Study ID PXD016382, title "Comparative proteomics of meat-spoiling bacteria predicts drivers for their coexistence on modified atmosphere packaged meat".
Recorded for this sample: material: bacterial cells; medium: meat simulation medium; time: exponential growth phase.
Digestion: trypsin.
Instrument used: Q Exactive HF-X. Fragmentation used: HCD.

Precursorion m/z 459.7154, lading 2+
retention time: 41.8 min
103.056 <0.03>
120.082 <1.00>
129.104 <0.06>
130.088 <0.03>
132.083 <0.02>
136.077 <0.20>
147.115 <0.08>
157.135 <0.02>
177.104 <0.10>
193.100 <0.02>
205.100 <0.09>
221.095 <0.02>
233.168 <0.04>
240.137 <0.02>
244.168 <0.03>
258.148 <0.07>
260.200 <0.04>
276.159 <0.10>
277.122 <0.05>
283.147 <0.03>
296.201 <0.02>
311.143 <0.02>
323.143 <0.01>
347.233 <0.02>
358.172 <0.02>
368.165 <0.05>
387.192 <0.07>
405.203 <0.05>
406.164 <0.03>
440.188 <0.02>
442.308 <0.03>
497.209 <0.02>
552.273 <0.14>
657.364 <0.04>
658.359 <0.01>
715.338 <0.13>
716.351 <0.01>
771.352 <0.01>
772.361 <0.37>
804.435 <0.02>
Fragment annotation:
771.35  y6
205.10  b2 +FG
368.17  b3 +Y
177.10  a2
120.08  F immonium
136.08  Y immonium
Ranking:
  FGYDNFR [likely, 80%]